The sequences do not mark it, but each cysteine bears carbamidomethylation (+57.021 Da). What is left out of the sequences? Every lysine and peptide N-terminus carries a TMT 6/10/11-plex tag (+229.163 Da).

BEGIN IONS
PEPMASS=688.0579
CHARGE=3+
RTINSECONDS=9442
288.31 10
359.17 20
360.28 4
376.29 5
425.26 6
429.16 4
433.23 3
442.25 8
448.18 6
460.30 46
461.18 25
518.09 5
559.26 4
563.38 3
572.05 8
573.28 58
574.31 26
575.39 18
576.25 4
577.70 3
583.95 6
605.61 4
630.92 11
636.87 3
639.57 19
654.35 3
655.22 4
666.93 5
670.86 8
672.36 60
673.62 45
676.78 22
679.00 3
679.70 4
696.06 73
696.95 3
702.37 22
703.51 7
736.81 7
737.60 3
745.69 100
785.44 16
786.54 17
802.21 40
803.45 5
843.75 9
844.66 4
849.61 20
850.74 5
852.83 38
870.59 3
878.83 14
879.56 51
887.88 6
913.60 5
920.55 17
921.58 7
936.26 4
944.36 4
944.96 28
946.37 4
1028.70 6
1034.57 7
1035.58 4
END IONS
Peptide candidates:
#1 LVMEFANDQLVLTAIR (prob. 99%)
Mods: only the fixed ones
Formula: C90[13C]4H157N22[15N]O26S
Explained intensity: 61%
Backbone bonds with an ion: 11 of 15
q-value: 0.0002
Protein: RNA ligase (PAPYR_6741, A0ABQ8UEM1)
Protein positions: 216-231
Organism: Paratrimastix pyriformis
Fragment ions: 288.31 -> y(2); 359.17 -> y(3); 460.30 -> y(4); 672.36 -> y(6); 785.44 -> y(7); 913.60 -> y(8); 1028.70 -> y(9); 572.05 -> y(10)++; 442.25 -> b(2); 702.37 -> b(4); 920.55 -> b(6); 1034.57 -> b(7); 639.57 -> b(9)++; 696.06 -> b(10)++; 802.21 -> b(12)++; 852.83 -> b(13)++; 944.96 -> b(15)++; 654.35 -> y(6)-H2O; 573.28 -> y(5) or b(3); 745.69 -> y(13)++ or b(11)++; 360.28 -> y(3) 13C; 703.51 -> b(4) 13C; 921.58 -> b(6) 13C; 1035.58 -> b(7) 13C

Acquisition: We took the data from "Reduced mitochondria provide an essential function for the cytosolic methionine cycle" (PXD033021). The sample under study is from Paratrimastix pyriformis. Sample details: material: cells; tmt channels: differential centrifugation subcellular fractions (LOPIT). The enzyme used for digestion was trypsin. For these measurements the instrument was Orbitrap Fusion and fragmentation was done by CID. Expect fragment mass errors of up to 0.5 m/z.